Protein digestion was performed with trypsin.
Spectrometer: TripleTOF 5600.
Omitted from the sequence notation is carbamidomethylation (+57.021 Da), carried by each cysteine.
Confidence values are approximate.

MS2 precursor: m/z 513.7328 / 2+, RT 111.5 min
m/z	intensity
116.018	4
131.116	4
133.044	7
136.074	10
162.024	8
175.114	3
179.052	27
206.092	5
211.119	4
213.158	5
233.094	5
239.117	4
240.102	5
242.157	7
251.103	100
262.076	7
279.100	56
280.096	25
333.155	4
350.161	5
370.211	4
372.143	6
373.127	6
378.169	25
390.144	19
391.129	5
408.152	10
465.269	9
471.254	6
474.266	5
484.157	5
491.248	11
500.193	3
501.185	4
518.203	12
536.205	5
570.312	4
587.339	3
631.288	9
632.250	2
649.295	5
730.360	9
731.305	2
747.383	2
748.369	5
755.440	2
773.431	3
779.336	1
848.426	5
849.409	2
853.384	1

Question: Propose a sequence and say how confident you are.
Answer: DYVLQQTC
Probability: 99%

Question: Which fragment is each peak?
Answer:
- 251.103: a2
- 279.100: b2
- 179.052: y1
- 378.169: b3
- 280.096: y2
- 390.144: y3-H2O
- 518.203: y4-H2O
- 491.248: b4
- 136.074: imm. Y
- 408.152: y3
- 631.288: y5-H2O
- 730.360: y6-H2O
- 133.044: imm. C(cam)
- 471.254: int LQQT
- 536.205: y4
- 848.426: b7
- 213.158: int VL
- 649.295: y5
- 748.369: y6
- 391.129: y3-NH3
- 370.211: int LQQ

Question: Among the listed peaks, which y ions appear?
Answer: y1, y2, y3, y4, y5 and y6.

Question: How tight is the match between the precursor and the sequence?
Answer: Referenced to the computed m/z of 513.7317, the error is +2.2 ppm.